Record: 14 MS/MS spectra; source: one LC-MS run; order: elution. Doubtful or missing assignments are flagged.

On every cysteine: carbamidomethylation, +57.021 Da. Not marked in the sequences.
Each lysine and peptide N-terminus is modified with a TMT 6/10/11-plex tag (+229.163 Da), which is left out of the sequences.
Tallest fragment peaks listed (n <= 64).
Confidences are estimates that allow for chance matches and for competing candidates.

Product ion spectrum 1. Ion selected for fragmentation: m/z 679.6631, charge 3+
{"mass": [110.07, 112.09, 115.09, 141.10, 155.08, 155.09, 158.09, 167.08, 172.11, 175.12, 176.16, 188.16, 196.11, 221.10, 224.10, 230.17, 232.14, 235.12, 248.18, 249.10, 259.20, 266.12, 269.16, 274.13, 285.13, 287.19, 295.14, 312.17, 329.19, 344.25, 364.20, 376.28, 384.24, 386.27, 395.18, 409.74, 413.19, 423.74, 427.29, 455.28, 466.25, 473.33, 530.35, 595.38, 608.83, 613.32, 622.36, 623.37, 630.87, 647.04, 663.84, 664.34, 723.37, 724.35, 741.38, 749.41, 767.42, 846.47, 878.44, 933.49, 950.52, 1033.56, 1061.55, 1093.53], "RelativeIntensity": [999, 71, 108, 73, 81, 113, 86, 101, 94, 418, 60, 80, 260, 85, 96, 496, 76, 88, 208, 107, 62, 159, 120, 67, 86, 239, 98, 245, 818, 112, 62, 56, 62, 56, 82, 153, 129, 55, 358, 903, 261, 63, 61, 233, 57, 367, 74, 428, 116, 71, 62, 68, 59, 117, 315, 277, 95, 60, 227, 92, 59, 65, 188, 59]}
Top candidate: GPAPAGS[Phospho]PSQHQFHPGR
Match confidence: 70%
Runners-up: GPAPAGSPS[Phospho]QHQFHPGR [30%]
Same sequence; the site is what is uncertain.
Protein match: Terminal nucleotidyltransferase 4A (TENT4A, Q5XG87) | Taxon: Homo sapiens
Peak annotations under the best match:
y1 175.12
y2 232.14
y3 329.19
y4 466.25
y5 613.32
y6 741.38
y7 878.44
y9 1093.53
b1 287.19
b2 384.24
b3 455.28
b5 623.37
y1-NH3 158.09
y3-NH3 312.17
y6-NH3 724.35
b7-H3PO4 749.41
b8-H3PO4 846.47
b9-H3PO4 933.49
b10-H3PO4 1061.55
b12-H3PO4(2+) 663.84
a1 259.20
a3 427.29
a5 595.38
int(PG) 155.08
int(HP) 235.12
int(QH) 266.12
int(FH) 285.13
int(HQF) 413.19
imm. H 110.07
imm. R-NH3 112.09
intact tag 230.17
b12-H3PO4(2+) 13C 664.34

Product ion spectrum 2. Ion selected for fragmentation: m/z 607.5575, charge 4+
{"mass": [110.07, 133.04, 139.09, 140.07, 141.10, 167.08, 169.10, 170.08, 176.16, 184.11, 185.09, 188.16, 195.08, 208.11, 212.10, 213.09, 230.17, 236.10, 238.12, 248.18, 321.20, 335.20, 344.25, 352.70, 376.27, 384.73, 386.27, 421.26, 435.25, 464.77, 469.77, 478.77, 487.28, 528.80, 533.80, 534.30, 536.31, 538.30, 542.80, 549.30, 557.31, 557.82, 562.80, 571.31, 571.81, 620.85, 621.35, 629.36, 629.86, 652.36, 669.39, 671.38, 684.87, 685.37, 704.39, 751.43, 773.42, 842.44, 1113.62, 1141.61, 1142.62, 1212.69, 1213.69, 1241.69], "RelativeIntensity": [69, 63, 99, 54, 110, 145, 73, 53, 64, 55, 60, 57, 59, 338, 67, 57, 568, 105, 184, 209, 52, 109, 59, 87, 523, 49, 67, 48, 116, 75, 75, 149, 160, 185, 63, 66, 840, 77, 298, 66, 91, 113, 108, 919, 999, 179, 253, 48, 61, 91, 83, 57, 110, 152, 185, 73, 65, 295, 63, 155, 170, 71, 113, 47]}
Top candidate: RGPEVTSQGVQTSS[Phospho]PACK
Match confidence: 80%
Runners-up: RGPEVTSQGVQTS[Phospho]SPACK [10%]; RGPEVTSQGVQT[Phospho]SSPACK [5%]
Same sequence; the site is what is uncertain.
Protein match: Ataxin-2 (ATXN2, Q99700) | Taxon: Homo sapiens
Peak annotations under the best match:
y1 376.27
y2 536.31
y4 704.39
y4(2+) 352.70
b1 386.27
b4 669.39
b4(2+) 335.20
b5(2+) 384.73
b6(2+) 435.25
b7(2+) 478.77
b8(2+) 542.80
b9 1141.61
b9(2+) 571.31
b10(2+) 620.85
b11(2+) 684.87
y5-H3PO4 773.42
b4-NH3 652.36
b5-NH3 751.43
b7-H2O(2+) 469.77
b8-H2O(2+) 533.80
b9-NH3(2+) 562.80
a9 1113.62
int(PA-CO) 141.10
int(PA) 169.10
imm. C(cam) 133.04
intact tag 230.17
b8-H2O(2+) 13C 534.30
b9(2+) 13C 571.81
b10(2+) 13C 621.35
b11(2+) 13C 685.37
b9 13C 1142.62

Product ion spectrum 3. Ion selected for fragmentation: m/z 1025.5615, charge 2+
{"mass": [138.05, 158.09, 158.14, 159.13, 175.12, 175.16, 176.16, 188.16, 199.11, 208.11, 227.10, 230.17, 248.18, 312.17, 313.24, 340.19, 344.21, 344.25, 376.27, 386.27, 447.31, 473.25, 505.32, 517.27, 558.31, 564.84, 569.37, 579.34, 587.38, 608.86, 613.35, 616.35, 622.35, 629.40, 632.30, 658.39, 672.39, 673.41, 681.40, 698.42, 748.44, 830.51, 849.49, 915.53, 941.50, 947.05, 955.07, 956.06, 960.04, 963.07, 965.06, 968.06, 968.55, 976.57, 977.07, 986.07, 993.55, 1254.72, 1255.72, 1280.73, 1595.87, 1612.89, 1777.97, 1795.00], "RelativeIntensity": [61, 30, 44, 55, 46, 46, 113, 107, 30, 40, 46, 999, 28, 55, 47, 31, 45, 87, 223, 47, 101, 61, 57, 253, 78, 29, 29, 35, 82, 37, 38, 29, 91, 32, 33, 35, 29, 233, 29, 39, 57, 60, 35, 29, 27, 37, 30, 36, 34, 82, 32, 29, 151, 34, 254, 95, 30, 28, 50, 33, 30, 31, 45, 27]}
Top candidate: RSRS[Phospho]PLELEPEAK
Match confidence: 98%
Runners-up: none
Error: +2.9 ppm | Backbone bonds with an ion: 8 of 12 | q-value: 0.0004 | Protein match: DNA damage-binding protein 2 (DDB2, Q92466) | Taxon: Homo sapiens
Peak annotations:
y1 376.27
y2 447.31
y4 673.41
y6 915.53
y8(2+) 579.34
y9 1254.72
b1 386.27
b3 629.40
b4-H3PO4 698.42
parent-H3PO4(2+) 976.57
intact tag 230.17

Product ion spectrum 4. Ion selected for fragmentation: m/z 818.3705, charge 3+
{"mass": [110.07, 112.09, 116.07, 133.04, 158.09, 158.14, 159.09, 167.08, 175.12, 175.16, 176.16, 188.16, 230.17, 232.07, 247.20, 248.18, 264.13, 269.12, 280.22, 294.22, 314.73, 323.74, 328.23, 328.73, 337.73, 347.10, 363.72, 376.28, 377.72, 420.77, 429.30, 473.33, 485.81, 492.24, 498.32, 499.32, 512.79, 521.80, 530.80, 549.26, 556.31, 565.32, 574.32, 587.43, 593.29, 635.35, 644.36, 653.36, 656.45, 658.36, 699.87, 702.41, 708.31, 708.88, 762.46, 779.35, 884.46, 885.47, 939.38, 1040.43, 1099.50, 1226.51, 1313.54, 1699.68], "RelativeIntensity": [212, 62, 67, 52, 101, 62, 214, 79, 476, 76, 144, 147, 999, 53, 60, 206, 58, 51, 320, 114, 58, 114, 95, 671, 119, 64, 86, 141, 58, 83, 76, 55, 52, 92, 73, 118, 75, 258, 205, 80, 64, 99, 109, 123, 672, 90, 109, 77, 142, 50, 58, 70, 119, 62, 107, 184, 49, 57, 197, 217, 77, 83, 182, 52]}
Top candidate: KS[Phospho]PSSDSWTCADTSTER
Match confidence: 99%
Runners-up: none
Error: -3.5 ppm | Backbone bonds with an ion: 11 of 16 | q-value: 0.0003 | Protein match: ADP-ribosylation factor GTPase-activating protein 1 (ARFGAP1, Q8N6T3) | Taxon: Homo sapiens
Peak annotations:
y1 175.12
y4 492.24
y5 593.29
y6 708.31
y7 779.35
y8 939.38
y9 1040.43
y10 1226.51
y11 1313.54
y15 1699.68
b1 587.43
b1(2+) 294.22
b2(2+) 377.72
y1-NH3 158.09
b2-H3PO4 656.45
b2-H3PO4(2+) 328.73
b4-H3PO4(2+) 420.77
b6-H3PO4(2+) 521.80
b7-H3PO4(2+) 565.32
b8-H3PO4(2+) 658.36
b9-H3PO4(2+) 708.88
int(CA) 232.07
int(CAD) 347.10
imm. R-NH3 112.09
imm. C(cam) 133.04
imm. W 159.09
intact tag 230.17

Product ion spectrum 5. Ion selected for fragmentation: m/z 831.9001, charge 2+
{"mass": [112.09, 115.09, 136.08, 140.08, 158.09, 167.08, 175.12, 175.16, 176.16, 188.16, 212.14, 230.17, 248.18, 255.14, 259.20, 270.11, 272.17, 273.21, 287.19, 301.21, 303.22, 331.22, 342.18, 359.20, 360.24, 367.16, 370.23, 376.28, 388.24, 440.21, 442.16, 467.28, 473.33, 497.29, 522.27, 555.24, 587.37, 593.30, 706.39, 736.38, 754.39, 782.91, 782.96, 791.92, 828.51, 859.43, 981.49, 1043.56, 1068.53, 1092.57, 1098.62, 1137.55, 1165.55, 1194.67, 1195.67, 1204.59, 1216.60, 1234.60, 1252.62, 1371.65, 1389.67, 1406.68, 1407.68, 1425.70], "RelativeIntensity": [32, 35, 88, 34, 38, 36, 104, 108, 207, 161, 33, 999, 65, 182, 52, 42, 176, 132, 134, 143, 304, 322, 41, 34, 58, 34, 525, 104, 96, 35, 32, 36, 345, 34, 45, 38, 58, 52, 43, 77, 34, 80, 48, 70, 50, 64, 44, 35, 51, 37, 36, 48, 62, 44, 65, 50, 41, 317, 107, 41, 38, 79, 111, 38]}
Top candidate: TPS[Phospho]SSSTLAYSPR
Match confidence: 95%
Runners-up: none
Error: -0.5 ppm | Backbone bonds with an ion: 9 of 12 | Protein match: E3 ubiquitin-protein ligase TRAF7 (TRAF7, Q6Q0C0) | Taxon: Homo sapiens
Peak annotations:
y1 175.12
y2 272.17
y3 359.20
y4 522.27
y5 593.30
y6 706.39
y9 981.49
y10 1068.53
b1 331.22
y1-NH3 158.09
y2-NH3 255.14
y3-NH3 342.18
y11-H3PO4 1137.55
y12-H3PO4 1234.60
b3-H3PO4 497.29
b7-H3PO4 859.43
b9-H3PO4 1043.56
a1 303.22
parent-H3PO4(2+) 782.91
imm. R-NH3 112.09
imm. Y 136.08
intact tag 230.17

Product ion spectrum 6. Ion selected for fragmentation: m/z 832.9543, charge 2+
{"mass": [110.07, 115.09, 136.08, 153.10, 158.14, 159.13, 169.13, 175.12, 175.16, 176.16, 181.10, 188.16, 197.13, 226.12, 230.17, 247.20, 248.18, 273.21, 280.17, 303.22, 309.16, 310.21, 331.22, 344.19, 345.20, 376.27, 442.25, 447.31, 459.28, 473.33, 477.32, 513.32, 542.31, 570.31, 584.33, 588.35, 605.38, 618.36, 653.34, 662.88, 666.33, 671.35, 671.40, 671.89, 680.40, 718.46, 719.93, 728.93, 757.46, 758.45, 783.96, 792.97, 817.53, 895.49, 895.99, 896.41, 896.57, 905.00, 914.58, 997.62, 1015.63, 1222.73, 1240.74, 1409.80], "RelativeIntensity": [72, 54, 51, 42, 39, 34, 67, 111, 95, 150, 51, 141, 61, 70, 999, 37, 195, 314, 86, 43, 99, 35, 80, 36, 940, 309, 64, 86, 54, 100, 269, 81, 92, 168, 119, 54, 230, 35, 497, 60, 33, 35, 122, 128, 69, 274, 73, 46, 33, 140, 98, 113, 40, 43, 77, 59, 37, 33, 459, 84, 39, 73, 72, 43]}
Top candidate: DPQT[Phospho]PVLQTK
Match confidence: 99%
Runners-up: none
Error: -0.7 ppm | Backbone bonds with an ion: 9 of 9 | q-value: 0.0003 | Protein match: Targeting protein for Xklp2 (TPX2, Q9ULW0) | Taxon: Homo sapiens
Peak annotations:
y1 376.27
y2 477.32
y3 605.38
y4 718.46
y5 817.53
y6 914.58
b1 345.20
b2 442.25
b3 570.31
y3-NH3 588.35
y6-H2O 896.57
y7-H3PO4 997.62
y9-H3PO4 1222.73
b4-H3PO4 653.34
a3 542.31
parent-H3PO4(2+) 783.96
int(PV-CO) 169.13
int(PV) 197.13
int(PQ) 226.12
int(PVL) 310.21
intact tag 230.17

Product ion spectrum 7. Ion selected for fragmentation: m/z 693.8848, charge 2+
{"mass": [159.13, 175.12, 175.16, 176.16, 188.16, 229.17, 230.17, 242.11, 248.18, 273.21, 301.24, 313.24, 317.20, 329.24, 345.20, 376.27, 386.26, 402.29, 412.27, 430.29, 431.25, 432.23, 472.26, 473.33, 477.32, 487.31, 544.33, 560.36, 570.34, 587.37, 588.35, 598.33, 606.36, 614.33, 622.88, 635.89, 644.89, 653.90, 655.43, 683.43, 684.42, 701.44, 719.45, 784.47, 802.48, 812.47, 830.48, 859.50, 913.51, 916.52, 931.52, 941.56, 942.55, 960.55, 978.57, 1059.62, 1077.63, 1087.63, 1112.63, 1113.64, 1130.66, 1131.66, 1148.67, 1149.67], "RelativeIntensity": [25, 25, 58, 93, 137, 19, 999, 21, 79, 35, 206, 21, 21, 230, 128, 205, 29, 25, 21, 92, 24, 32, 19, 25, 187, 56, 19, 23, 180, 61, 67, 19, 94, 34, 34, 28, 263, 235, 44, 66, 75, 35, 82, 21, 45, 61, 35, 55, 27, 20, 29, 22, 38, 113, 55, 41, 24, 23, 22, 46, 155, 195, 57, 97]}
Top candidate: VTGT[Phospho]LETK
Match confidence: 99%
Runners-up: none
Error: -1.6 ppm | Backbone bonds with an ion: 7 of 7 | Protein match: Non-selective voltage-gated ion channel VDAC2 (VDAC2, P45880) | Taxon: Homo sapiens
Peak annotations:
y1 376.27
y2 477.32
y3 606.36
y4 719.45
b1 329.24
b2 430.29
b3 487.31
y3-H2O 588.35
y4-H2O 701.44
y5-H3PO4 802.48
y6-H3PO4 859.50
y7-H3PO4 960.55
b2-H2O 412.27
b4-H3PO4 570.34
b5-H3PO4 683.43
b6-H3PO4 812.47
b7-H3PO4 913.51
a1 301.24
a2 402.29
parent-H3PO4(2+) 644.89
intact tag 230.17

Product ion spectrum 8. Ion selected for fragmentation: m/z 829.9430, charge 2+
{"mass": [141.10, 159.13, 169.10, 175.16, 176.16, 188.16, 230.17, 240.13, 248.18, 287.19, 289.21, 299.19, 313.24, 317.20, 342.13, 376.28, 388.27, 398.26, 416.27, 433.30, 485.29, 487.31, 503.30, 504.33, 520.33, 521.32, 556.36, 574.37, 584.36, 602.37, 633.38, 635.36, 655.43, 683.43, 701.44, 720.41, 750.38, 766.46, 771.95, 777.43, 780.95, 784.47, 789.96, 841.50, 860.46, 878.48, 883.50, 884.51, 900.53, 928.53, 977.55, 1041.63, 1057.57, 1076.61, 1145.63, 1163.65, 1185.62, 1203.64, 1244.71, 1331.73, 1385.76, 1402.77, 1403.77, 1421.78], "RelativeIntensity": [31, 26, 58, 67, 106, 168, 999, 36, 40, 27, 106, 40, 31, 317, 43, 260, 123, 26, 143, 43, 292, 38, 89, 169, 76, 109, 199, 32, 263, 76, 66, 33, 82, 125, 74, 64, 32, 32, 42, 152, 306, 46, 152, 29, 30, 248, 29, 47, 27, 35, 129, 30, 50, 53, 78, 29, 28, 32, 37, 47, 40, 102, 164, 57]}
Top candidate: SVS[Phospho]VVTGSEQK
Match confidence: 95%
Runners-up: none
Error: +1.3 ppm | Backbone bonds with an ion: 10 of 10 | Protein match: Centrosomal protein of 131 kDa (CEP131, Q9UPN4) | Taxon: Homo sapiens
Peak annotations:
y1 376.28
y2 504.33
y3 633.38
y4 720.41
y5 777.43
y6 878.48
y7 977.55
y8 1076.61
b1 317.20
b2 416.27
y2-NH3 487.31
y6-H2O 860.46
y9-H3PO4 1145.63
y10-H3PO4 1244.71
b2-H2O 398.26
b3-H3PO4 485.29
b4-H3PO4 584.36
b5-H3PO4 683.43
b6-H3PO4 784.47
b7-H3PO4 841.50
b8-H3PO4 928.53
b9-H3PO4 1057.57
b10-H3PO4 1185.62
a1 289.21
a2 388.27
parent-H3PO4(2+) 780.95
intact tag 230.17

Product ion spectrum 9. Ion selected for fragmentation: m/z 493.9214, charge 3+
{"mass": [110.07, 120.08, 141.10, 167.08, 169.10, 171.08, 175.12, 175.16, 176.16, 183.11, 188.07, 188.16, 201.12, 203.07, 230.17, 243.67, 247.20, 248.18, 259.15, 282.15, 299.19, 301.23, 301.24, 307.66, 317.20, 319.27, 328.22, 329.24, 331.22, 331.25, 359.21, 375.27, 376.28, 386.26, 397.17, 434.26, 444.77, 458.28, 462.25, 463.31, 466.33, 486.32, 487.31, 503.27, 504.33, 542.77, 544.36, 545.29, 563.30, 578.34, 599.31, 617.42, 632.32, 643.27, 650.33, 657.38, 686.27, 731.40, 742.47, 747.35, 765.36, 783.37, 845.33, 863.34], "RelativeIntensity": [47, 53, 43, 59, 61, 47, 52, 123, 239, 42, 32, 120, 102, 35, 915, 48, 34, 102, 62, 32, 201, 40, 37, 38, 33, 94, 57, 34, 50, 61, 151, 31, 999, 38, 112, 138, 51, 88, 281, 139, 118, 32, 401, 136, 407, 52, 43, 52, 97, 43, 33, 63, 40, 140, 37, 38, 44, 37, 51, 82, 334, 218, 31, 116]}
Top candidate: S[Phospho]YTSDLQK
Match confidence: 98%
Runners-up: none
Error: -0.0 ppm | Backbone bonds with an ion: 4 of 7 | Protein match: LIM domain only protein 7 (LMO7, Q8WWI1) | Taxon: Homo sapiens
Peak annotations:
y1 376.28
y2 504.33
y3 617.42
b1 397.17
b5 863.34
y2-H2O 486.32
y2-NH3 487.31
b2-H3PO4 462.25
b3-H3PO4 563.30
b3-H2O 643.27
b4-H3PO4 650.33
b5-H3PO4 765.36
b5-H2O 845.33
intact tag 230.17

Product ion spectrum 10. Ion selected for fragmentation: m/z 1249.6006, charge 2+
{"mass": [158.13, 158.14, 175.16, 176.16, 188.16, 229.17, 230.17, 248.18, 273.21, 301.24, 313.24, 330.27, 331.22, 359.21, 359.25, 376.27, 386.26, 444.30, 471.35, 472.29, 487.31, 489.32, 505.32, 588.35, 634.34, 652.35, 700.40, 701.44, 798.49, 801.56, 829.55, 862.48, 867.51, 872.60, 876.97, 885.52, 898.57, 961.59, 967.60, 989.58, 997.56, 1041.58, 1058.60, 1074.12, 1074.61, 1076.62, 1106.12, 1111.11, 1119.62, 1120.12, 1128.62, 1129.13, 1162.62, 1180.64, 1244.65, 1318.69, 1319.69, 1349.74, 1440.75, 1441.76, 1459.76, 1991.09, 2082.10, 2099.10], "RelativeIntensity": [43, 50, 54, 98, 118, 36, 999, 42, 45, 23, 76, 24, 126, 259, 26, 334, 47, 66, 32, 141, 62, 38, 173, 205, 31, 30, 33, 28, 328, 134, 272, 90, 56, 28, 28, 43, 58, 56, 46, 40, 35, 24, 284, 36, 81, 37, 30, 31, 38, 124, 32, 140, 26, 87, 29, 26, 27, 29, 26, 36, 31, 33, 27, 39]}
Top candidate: EIKCS[Phospho]PSES[Phospho]PLM[Oxidation]EK
Match confidence: 60%
Runners-up: EIKCSPS[Phospho]ES[Phospho]PLM[Oxidation]EK [25%]; EIKCS[Phospho]PS[Phospho]ESPLM[Oxidation]EK [15%]
Same sequence; the site is what is uncertain.
Protein match: Sodium-dependent phosphate transporter 1 (SLC20A1, Q8WUM9) | Taxon: Homo sapiens
Peak annotations under the best match:
y1 376.27
y2 505.32
y3 652.35
y5 862.48
b1 359.21
b2 472.29
b3 829.55
b4 989.58
y1-NH3 359.25
y2-H2O 487.31
y3-CH4SO 588.35
y3-H2O 634.34
y4-CH4SO 701.44
y5-CH4SO 798.49
y9-H3PO4 1244.65
b5-H3PO4 1058.60
a1 331.22
a2 444.30
a3 801.56
a4 961.59
intact tag 230.17

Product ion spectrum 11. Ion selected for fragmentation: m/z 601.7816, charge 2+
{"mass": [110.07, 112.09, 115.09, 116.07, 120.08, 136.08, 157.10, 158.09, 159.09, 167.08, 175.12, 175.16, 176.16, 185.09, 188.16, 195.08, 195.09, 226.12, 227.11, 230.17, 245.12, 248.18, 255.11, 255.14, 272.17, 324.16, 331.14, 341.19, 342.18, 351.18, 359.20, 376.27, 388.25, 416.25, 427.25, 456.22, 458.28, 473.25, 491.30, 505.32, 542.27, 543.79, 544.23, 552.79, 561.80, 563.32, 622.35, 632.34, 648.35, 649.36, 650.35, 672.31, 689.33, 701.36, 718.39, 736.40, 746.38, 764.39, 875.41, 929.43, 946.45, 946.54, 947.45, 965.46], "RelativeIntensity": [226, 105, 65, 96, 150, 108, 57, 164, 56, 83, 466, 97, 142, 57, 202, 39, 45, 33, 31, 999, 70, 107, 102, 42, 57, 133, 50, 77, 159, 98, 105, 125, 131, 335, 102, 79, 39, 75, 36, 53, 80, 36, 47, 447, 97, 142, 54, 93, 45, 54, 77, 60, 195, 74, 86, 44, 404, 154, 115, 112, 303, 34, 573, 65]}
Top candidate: WFS[Phospho]NPSR
Match confidence: 99%
Runners-up: none
Error: +0.2 ppm | Backbone bonds with an ion: 5 of 6 | Protein match: Eukaryotic translation initiation factor 4E transporter (EIF4ENIF1, Q9NRA8) | Taxon: Homo sapiens
Peak annotations:
y1 175.12
y3 359.20
y4 473.25
b1 416.25
b2 563.32
y1-NH3 158.09
y2-NH3 245.12
y3-H2O 341.19
y3-NH3 342.18
y4-NH3 456.22
y5-H3PO4 542.27
y6-H3PO4 689.33
b3-H3PO4 632.34
b4-H3PO4 746.38
a1 388.25
parent-H3PO4(2+) 552.79
imm. R-NH3 112.09
imm. F 120.08
imm. W 159.09
intact tag 230.17

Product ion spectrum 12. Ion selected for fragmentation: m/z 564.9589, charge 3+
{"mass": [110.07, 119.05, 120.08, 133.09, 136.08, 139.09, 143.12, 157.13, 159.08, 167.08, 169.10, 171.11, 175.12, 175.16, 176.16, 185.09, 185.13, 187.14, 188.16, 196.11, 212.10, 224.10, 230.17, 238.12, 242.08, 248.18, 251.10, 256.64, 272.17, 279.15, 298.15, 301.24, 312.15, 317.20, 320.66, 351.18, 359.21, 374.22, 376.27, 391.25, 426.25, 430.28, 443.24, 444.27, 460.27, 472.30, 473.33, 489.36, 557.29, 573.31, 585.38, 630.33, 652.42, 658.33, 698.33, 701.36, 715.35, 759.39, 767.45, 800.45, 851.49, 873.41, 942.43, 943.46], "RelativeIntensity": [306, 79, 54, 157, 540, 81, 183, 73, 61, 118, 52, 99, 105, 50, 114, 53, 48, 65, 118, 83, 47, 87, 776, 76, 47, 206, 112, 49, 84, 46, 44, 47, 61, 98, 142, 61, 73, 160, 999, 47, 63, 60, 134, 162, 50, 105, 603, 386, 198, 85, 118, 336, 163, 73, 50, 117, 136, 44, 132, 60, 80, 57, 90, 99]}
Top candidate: SGS[Phospho]NTGLDYIK
Match confidence: 95%
Runners-up: none
Error: +0.7 ppm | Backbone bonds with an ion: 6 of 10 | Protein match: Histamine H1 receptor (HRH1, P35367) | Taxon: Homo sapiens
Peak annotations:
y1 376.27
y2 489.36
y3 652.42
y4 767.45
b1 317.20
b2 374.22
y6-H2O(2+) 460.27
b3-H3PO4 443.24
b4-H3PO4 557.29
b5-H3PO4 658.33
b6-H3PO4 715.35
b8-H3PO4 943.46
imm. Y 136.08
intact tag 230.17

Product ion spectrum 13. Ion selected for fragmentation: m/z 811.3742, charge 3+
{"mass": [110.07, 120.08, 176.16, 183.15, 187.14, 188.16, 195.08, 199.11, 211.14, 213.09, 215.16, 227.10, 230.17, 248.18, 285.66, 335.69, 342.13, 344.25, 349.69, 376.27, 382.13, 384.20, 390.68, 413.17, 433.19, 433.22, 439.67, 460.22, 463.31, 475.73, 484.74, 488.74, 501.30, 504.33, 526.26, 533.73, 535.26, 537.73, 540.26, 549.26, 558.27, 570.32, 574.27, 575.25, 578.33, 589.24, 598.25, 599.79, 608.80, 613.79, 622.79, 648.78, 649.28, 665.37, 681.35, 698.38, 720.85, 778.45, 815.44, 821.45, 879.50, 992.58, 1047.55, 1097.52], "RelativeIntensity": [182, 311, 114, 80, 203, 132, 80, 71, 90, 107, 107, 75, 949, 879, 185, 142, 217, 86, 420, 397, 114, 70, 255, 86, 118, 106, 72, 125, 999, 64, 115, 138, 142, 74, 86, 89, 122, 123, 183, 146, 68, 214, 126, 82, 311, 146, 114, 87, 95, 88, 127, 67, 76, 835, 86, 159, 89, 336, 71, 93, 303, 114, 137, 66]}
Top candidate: RDS[Phospho]QS[Phospho]SNEFLTISDSK
Match confidence: 90%
Runners-up: RDS[Phospho]QSS[Phospho]NEFLTISDSK [10%]
Same sequence; the site is what is uncertain.
Error: -2.8 ppm | Backbone bonds with an ion: 8 of 15 | Protein match: BMP-2-inducible protein kinase (BMP2K, Q9NSY1) | Taxon: Homo sapiens
Peak annotations under the best match:
y1 376.27
y2 463.31
y3 578.33
y4 665.37
y5 778.45
y6 879.50
y7 992.58
b2 501.30
b3-H3PO4(2+) 285.66
b4-H3PO4 698.38
b4-H3PO4(2+) 349.69
b5-H3PO4(2+) 433.19
b7-H3PO4(2+) 533.73
b8-H3PO4(2+) 598.25
imm. F 120.08
intact tag 230.17

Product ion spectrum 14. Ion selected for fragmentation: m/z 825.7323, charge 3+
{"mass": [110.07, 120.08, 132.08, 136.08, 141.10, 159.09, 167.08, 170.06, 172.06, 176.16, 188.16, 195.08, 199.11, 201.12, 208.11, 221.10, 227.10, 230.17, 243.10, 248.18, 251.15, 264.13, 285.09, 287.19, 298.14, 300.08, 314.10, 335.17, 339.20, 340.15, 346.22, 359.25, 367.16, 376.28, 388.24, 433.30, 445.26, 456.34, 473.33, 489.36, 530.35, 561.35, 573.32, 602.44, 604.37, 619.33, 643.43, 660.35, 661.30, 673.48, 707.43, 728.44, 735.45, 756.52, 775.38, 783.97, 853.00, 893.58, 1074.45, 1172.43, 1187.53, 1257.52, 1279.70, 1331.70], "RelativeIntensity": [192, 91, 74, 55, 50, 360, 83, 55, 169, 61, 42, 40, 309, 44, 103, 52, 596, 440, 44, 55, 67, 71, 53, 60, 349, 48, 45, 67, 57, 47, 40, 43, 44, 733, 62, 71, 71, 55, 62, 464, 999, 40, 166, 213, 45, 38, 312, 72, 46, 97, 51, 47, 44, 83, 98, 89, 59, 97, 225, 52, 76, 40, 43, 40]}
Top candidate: GTGQSDDS[Phospho]DIWDDTALIK
Match confidence: 85%
Runners-up: none
Error: +5.3 ppm | Backbone bonds with an ion: 11 of 17 | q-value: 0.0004 | Protein match: Survival motor neuron protein (SMN1, Q16637) | Taxon: Homo sapiens
Peak annotations:
y1 376.28
y2 489.36
y3 602.44
y4 673.48
b1 287.19
b2 388.24
b3 445.26
b4 573.32
b5 660.35
b6 775.38
b9 1172.43
y1-NH3 359.25
y5-H2O 756.52
b9-H3PO4 1074.45
b10-H3PO4 1187.53
imm. W 159.09
intact tag 230.17

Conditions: The material is from Homo sapiens. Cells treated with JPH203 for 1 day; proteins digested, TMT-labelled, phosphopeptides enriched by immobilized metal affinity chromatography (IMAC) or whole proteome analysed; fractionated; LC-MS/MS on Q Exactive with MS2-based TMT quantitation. Conditions of this sample: strain: KKU-100; material: biliary tract cancer cells; extract: IMAC phosphopeptide enrichment. The protease used was trypsin. Note that the instrument was Q Exactive.